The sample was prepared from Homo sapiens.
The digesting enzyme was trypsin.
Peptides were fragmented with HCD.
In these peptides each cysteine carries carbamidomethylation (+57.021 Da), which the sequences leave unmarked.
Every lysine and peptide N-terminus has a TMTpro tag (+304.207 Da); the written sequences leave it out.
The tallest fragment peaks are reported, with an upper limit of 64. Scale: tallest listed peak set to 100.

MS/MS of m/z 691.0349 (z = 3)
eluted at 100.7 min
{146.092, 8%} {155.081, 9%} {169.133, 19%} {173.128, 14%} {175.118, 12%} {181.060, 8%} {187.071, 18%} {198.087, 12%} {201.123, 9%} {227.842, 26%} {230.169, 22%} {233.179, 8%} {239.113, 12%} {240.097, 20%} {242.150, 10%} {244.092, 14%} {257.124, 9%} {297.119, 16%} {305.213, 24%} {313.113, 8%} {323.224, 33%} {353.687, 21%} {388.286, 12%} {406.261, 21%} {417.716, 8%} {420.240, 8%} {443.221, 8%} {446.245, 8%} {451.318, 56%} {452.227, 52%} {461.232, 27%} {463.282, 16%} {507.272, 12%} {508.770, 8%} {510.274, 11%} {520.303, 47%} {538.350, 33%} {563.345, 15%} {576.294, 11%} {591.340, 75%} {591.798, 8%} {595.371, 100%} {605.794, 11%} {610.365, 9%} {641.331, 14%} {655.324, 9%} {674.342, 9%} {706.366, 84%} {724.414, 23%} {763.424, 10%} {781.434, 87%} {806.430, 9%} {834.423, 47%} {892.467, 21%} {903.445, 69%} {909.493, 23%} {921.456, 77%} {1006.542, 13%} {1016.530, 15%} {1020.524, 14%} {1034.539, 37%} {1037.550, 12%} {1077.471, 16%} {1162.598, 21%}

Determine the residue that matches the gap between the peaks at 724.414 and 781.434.
The observed gap, 57.020, agrees with the residue mass of glycine (G), 57.021.

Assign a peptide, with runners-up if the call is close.
TGGADQSLQQGEGSK [99%]

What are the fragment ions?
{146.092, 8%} [?] {155.081, 9%} [?] {169.133, 19%} [?] {173.128, 14%} [int SL-CO] {175.118, 12%} [?] {181.060, 8%} [?] {187.071, 18%} [int AD] {198.087, 12%} [?] {201.123, 9%} [int SL] {227.842, 26%} [?] {230.169, 22%} [?] {233.179, 8%} [?] {239.113, 12%} [?] {240.097, 20%} [?] {242.150, 10%} [int LQ] {244.092, 14%} [int DQ] {257.124, 9%} [int QQ] {297.119, 16%} [?] {305.213, 24%} [whole tag] {313.113, 8%} [?] {323.224, 33%} [?] {353.687, 21%} [?] {388.286, 12%} [?] {406.261, 21%} [b1] {417.716, 8%} [?] {420.240, 8%} [?] {443.221, 8%} [?] {446.245, 8%} [y6-H2O^2] {451.318, 56%} [y1] {452.227, 52%} [?] {461.232, 27%} [?] {463.282, 16%} [b2] {507.272, 12%} [?] {508.770, 8%} [?] {510.274, 11%} [y7-H2O^2] {520.303, 47%} [b3] {538.350, 33%} [y2] {563.345, 15%} [a4] {576.294, 11%} [?] {591.340, 75%} [b4] {591.798, 8%} [?] {595.371, 100%} [y3] {605.794, 11%} [?] {610.365, 9%} [?] {641.331, 14%} [?] {655.324, 9%} [?] {674.342, 9%} [?] {706.366, 84%} [b5] {724.414, 23%} [y4] {763.424, 10%} [y5-H2O] {781.434, 87%} [y5] {806.430, 9%} [a6] {834.423, 47%} [b6] {892.467, 21%} [y6-NH3] {903.445, 69%} [b7-H2O] {909.493, 23%} [y6] {921.456, 77%} [b7] {1006.542, 13%} [a8] {1016.530, 15%} [b8-H2O] {1020.524, 14%} [y7-NH3] {1034.539, 37%} [b8] {1037.550, 12%} [y7] {1077.471, 16%} [?] {1162.598, 21%} [b9]

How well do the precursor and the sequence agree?
The theoretical m/z is 691.0352, which gives an error of -0.5 ppm.

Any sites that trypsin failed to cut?
It has none.

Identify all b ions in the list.
b1, b2, b3, b4, b5, b6, b7, b8 and b9.

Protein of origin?
Signal recognition particle 19 kDa protein (SRP19, P09132), residues 122 to 136.